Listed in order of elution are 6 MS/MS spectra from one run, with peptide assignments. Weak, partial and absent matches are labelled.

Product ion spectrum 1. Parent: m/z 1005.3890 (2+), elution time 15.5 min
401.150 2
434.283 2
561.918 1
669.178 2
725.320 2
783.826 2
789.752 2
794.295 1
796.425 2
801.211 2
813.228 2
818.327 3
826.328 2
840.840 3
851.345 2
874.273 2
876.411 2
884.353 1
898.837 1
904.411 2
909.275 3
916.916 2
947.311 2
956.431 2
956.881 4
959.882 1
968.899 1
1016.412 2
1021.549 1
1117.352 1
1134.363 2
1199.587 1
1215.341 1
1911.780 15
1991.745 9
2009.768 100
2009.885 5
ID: DVDDGS(ph)GSPHSPHQLSS(ph)K, less likely, 15% or DVDDGS(ph)GSPHSPHQLS(ph)SK, less likely, 15% or DVDDGSGS(ph)PHSPHQLSS(ph)K, less likely, 15% or DVDDGSGS(ph)PHSPHQLS(ph)SK, less likely, 15%
Localization is not certain.
Assigned peaks, assuming the first: y3 (401.150); b6 (669.178); b8 (813.228); y15++ (840.840); y7 (876.411); b11 (1134.363)

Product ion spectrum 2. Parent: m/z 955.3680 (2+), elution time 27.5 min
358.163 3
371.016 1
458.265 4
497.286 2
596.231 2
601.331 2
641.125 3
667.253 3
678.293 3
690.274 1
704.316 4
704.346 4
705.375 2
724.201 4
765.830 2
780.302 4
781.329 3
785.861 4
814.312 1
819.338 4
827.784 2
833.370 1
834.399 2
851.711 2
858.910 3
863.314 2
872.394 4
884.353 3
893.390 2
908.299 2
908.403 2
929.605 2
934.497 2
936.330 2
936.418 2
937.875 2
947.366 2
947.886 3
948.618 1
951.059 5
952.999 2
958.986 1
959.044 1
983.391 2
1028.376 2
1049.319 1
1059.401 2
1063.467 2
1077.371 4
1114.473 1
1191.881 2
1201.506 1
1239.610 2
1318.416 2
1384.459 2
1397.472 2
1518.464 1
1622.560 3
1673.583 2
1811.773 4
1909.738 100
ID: LAAQES(ph)S(ph)ETEDMSVPR, more likely than not, 80% or LAAQES(ph)SET(ph)EDMSVPR, less likely, 5%
Localization is not certain.
Assigned peaks, assuming the first: y4 (458.265); y6 (704.346); y14-H3PO4++ (814.312); y13++ (827.784); y7 (833.370); y14++ (863.314); y9 (1063.467); b9 (1077.371); y11 (1397.472)

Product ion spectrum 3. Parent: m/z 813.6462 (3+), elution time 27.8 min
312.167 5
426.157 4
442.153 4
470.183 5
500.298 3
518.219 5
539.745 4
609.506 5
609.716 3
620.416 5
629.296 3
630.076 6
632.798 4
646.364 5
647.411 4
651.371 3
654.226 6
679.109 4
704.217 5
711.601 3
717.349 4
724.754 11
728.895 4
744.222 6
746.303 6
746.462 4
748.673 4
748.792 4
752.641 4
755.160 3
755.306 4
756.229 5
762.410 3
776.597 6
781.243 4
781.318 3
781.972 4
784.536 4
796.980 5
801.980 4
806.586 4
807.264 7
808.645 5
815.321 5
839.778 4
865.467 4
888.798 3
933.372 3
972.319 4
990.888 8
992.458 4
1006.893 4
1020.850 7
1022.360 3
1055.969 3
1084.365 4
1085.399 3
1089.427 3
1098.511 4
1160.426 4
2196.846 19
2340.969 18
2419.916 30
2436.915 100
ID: NESEDNKFS(ph)DDSDDDFVQPR, about even, 50% or NES(ph)EDNKFSDDSDDDFVQPR, less likely, 20% or NESEDNKFSDDS(ph)DDDFVQPR, less likely, 20%
Localization is not certain.
Assigned peaks, assuming the first: b4-H2O (442.153); y9++ (539.745); y5 (646.364); b12++ (724.754); b14++ (839.778); b18++ (1084.365); y18-H2O++ (1089.427)

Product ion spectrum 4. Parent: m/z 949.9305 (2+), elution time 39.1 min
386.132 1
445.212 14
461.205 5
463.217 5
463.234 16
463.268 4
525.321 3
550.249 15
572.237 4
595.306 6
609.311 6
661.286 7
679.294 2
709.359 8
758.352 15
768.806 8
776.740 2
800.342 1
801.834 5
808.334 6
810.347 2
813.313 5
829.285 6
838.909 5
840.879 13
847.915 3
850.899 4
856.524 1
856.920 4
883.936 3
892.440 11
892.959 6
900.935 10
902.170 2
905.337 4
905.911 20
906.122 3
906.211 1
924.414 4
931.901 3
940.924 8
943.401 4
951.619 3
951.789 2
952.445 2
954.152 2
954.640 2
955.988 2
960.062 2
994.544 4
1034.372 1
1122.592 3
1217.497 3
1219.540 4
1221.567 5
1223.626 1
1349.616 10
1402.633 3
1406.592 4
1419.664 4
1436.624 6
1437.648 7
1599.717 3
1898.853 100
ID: AQTGPLRSS(ph)LEESPFEA, less likely, 35% or AQTGPLRS(ph)SLEESPFEA, less likely, 30% or AQT(ph)GPLRSSLEESPFEA, less likely, 25%
Localization is not certain.
Assigned peaks, assuming the first: y4-H2O (445.212); int ESPF (461.205); y4 (463.217); y5 (550.249); y6-H2O (661.286); y6 (679.294); b14-H2O++ (758.352); y7 (808.334); b15++ (840.879); p-H3PO4++ (900.935); y16-NH3++ (905.911); p-H2O++ (940.924); b11-H3PO4 (1122.592); b12 (1349.616); b13 (1436.624); p (1898.853)

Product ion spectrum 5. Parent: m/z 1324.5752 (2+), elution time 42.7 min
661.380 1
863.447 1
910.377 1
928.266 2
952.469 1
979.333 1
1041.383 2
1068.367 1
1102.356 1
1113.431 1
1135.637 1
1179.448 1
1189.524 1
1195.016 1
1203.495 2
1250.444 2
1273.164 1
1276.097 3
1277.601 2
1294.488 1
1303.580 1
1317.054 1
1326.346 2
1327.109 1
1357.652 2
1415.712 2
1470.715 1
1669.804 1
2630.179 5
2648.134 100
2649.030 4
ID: LEQLESGEEELVLAEYES(ph)DEEK, about even, 40% or LEQLESGEEELVLAEY(ph)ESDEEK, less likely, 15%
Localization is not certain.
Assigned peaks, assuming the first: y7 (979.333); y20-NH3++ (1195.016); y20++ (1203.495); b15 (1669.804); p (2648.134)

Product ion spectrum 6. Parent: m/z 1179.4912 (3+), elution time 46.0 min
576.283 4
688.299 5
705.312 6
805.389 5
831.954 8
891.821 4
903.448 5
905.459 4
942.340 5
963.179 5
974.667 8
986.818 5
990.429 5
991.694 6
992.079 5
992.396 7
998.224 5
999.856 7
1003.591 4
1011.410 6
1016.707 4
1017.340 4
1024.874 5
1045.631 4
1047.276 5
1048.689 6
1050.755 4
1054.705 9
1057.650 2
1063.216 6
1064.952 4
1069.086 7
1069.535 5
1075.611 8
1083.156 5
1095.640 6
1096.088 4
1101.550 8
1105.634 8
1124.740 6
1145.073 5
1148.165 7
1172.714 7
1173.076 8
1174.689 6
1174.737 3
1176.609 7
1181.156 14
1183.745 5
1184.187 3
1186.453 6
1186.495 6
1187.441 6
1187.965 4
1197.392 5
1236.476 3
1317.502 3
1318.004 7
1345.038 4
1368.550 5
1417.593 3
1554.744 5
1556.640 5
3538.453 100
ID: GEIEFEVVYVAPEVDS(ph)DDENVEYEDESGHR, less likely, 30% or GEIEFEVVYVAPEVDSDDENVEYEDES(ph)GHR, less likely, 25%
Localization is not certain.
Assigned peaks, assuming the first: b6 (705.312); b8 (903.448); y8 (992.396); y20++ (1186.453); y22++ (1317.502); y22++ M+1 (1318.004)

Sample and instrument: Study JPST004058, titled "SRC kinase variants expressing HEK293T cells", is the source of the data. The sample is from Homo sapiens. Recorded for this sample: strain: HEK293T; material: cell lysate; extract: TiO2 phosphopeptide enrichment; genotype: GFP only (control). The proteins had been digested by trypsin.